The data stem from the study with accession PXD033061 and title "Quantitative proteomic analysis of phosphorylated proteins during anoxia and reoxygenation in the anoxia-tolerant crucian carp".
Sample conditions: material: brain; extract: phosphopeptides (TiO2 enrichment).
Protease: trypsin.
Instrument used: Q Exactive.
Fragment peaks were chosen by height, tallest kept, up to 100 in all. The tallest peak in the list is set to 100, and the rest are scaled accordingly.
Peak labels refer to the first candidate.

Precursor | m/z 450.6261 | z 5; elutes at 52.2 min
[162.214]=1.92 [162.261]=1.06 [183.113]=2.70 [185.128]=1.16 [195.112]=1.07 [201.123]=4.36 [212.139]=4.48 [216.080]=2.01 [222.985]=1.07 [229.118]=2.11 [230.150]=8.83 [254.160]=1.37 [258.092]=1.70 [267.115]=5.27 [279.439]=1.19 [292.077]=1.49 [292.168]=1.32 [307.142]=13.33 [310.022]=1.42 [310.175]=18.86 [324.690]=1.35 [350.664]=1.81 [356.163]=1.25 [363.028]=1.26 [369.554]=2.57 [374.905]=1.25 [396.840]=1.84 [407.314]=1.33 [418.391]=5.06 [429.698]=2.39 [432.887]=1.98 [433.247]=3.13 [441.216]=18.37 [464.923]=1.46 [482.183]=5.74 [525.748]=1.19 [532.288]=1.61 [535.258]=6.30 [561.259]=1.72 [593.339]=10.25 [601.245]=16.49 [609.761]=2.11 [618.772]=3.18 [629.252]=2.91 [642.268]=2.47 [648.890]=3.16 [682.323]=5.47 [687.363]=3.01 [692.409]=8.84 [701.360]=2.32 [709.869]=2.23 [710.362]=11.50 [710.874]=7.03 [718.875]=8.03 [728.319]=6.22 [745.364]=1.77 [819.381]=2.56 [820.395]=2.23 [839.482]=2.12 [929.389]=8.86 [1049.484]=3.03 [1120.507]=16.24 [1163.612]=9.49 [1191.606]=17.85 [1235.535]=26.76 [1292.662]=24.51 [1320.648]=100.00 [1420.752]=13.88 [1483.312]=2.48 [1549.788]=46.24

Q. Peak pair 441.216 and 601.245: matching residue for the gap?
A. Here the gap is 160.029, a match for cysteine (C) with carbamidomethylation with its residue mass of 160.031.

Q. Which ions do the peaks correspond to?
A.
1549.788 → b13
1292.662 → y10
310.175 → y2
441.216 → y3
601.245 → y4
1420.752 → b12
593.339 → int. PRPIE
692.409 → int. PRPIEV
230.150 → b2
710.874 → b12++
728.319 → int. PC[Carbamidomethyl]SHFV
482.183 → int. PC[Carbamidomethyl]SH
212.139 → b2-H2O
687.363 → y11-H2O++
629.252 → int. PC[Carbamidomethyl]SHF
429.698 → b7++
350.664 → y5++
356.163 → b6++

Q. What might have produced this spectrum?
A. TKPC[Carbamidomethyl]SHFVPRPIEVC[Carbamidomethyl]MYK (very high, 99%)
Looks chimeric with: LDATEHFLDC[Carbamidomethyl]K [z=3] - b2 229.118, y2 307.142, y5 682.323, y6 819.381, y9 1120.507, y10 1235.535